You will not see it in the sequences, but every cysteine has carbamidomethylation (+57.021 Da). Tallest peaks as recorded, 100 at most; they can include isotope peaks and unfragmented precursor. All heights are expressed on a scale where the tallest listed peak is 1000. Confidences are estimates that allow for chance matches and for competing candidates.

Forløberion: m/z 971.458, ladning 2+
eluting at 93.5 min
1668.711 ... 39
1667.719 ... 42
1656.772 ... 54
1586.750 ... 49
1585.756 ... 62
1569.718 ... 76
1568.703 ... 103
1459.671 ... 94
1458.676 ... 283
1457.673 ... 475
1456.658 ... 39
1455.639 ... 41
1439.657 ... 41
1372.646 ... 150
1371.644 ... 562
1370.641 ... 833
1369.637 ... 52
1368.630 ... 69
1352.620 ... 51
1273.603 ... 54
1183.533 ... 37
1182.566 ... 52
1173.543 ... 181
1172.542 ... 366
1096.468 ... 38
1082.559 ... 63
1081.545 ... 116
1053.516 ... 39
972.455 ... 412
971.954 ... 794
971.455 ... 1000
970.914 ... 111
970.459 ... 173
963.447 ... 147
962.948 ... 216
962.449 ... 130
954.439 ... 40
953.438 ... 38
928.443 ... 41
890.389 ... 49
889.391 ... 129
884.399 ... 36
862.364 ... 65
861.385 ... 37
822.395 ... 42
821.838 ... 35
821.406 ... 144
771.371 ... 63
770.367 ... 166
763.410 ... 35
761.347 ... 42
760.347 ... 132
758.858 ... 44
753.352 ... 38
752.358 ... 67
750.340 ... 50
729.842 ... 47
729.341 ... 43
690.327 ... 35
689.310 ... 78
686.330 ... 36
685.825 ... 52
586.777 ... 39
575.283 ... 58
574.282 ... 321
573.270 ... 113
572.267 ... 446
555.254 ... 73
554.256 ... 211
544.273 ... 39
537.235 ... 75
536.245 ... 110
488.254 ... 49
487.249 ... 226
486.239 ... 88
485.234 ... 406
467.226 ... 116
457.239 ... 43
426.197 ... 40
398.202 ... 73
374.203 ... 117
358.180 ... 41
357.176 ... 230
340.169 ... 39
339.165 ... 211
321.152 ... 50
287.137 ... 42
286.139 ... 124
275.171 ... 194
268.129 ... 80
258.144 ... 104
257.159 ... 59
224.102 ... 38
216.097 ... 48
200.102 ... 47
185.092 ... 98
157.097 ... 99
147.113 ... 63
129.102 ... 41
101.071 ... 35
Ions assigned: [(147.113, "y(1)"), (275.171, "y(2)"), (487.249, "y(4)"), (574.282, "y(5)"), (689.310, "y(6)"), (760.347, "y(7)"), (889.391, "y(8)"), (1172.542, "y(11)"), (586.777, "y(11)++"), (1273.603, "y(12)"), (1370.641, "y(13)"), (685.825, "y(13)++"), (1457.673, "y(14)"), (729.341, "y(14)++"), (1656.772, "y(16)"), (185.092, "b(2)"), (286.139, "b(3)"), (357.176, "b(4)"), (485.234, "b(5)"), (572.267, "b(6)"), (770.367, "b(8)"), (1053.516, "b(11)"), (1182.566, "b(12)"), (1368.630, "b(14)"), (1667.719, "b(17)"), (129.102, "y(1)-H2O"), (257.159, "y(2)-H2O"), (1352.620, "y(13)-H2O"), (1439.657, "y(14)-H2O"), (1568.703, "y(15)-NH3"), (268.129, "b(3)-H2O"), (339.165, "b(4)-H2O"), (467.226, "b(5)-H2O"), (554.256, "b(6)-H2O"), (752.358, "b(8)-H2O"), (157.097, "a(2)"), (258.144, "a(3)"), (457.239, "a(5)"), (544.273, "a(6)"), (962.449, "p-H2O++"), (962.948, "p-NH3++"), (971.455, "p++"), (200.102, "int AQ"), (216.097, "int QS"), (287.137, "int AQS"), (398.202, "int PTAQ"), (101.071, "imm. Q"), (340.169, "b(4)-H2O isotope"), (358.180, "b(4) isotope"), (486.239, "b(5) isotope"), (488.254, "y(4) isotope"), (573.270, "b(6) isotope"), (575.283, "y(5) isotope"), (686.330, "y(13)++ isotope"), (729.842, "y(14)++ isotope"), (761.347, "y(7) isotope"), (771.371, "b(8) isotope"), (890.389, "y(8) isotope"), (963.447, "p-NH3++ isotope"), (971.954, "p++ isotope"), (972.455, "p++ 2nd isotope"), (1173.543, "y(11) isotope"), (1369.637, "b(14) isotope"), (1371.644, "y(13) isotope"), (1372.646, "y(13) 2nd isotope"), (1458.676, "y(14) isotope"), (1459.671, "y(14) 2nd isotope"), (1569.718, "y(15)-NH3 isotope"), (1668.711, "b(17) isotope")]
Best hit: SPTAQSPTPSVEADSPDQK
ID confidence: high
Runners-up: n/a
Monoisotopic mass: 1940.8963 Da
Intensity explained: 85%
Bond coverage: 14 of 18
Taxon: Homo sapiens
Order not fixed by the main ion series: S1-P2, P9-V11, P16-D17

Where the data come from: Species of origin: Homo sapiens. Experimental condition: material: primary fallopian tube epithelial cells. The proteins had been digested by trypsin. The spectra were recorded with HCD fragmentation.